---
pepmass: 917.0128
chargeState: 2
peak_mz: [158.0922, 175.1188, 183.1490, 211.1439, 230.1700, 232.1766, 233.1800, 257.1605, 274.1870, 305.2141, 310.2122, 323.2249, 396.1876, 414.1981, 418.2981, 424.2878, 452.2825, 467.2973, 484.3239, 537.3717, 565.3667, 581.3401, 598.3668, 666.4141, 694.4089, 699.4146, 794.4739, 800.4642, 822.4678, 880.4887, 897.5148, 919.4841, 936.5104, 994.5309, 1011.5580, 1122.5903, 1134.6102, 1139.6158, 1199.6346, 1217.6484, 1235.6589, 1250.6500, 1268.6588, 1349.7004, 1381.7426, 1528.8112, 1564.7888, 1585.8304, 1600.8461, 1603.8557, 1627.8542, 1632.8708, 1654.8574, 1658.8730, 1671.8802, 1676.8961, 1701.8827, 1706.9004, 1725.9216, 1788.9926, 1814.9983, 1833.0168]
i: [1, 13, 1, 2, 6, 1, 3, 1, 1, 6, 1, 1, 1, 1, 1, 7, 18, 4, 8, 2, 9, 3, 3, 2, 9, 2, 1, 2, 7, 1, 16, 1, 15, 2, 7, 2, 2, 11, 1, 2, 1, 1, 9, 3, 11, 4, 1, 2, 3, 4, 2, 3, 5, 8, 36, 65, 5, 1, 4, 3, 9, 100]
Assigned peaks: y1-NH3 (158.09); y1 (175.12); y2-NH3 (257.16); y2 (274.19); cleaved tag (305.21); int PLV (310.21); int NPTT (414.20); a1 (424.29); b1 (452.28); y4-NH3 (467.30); y4 (484.32); a2 (537.37); b2 (565.37); y5-NH3 (581.34); y5 (598.37); a3 (666.41); b3 (694.41); y6 (699.41); a4 (794.47); y7 (800.46); b4 (822.47); y8-NH3 (880.49); y8 (897.51); b5-NH3 (919.48); b5 (936.51); y9-NH3 (994.53); y9 (1011.56); y10-NH3 (1122.59); b7 (1134.61); y10 (1139.62); b8-H2O (1217.65); b8 (1235.66); y11-H2O (1250.65); y11 (1268.66); b9 (1349.70); y12 (1381.74); precursor (1833.02)
Peptide call: (+304.21)-FLEQNPTTNPLVR
Estimated confidence: 0.99
Modified residues: a TMTpro tag on the N-terminus
Chemical formula: C76[13C]7H134N20[15N]2O24
Theoretical neutral mass: 1832.0117 Da
Matched intensity: 62%
Cleavages seen: 11 of 12
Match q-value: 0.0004
Protein: N-fatty-acyl-amino acid synthase/hydrolase PM20D1 (PM20D1, A0A9F2KTY2)
Protein's organism: Python bivittatus
Precursor neutral mass: 1832.011 Da
Residues the ladder does not order: P10-L11

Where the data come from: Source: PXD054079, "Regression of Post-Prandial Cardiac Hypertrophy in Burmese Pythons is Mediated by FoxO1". The sample material stems from Python bivittatus. Experimental condition: material: heart ventricle tissue; mixed: pooled feeding timepoints (TMT multiplex). Proteins were cut into peptides with trypsin. Source instrument: Q Exactive HF-X. These are deconvoluted peaks, so an ion of higher charge, the precursor included, can appear at its 1+ m/z.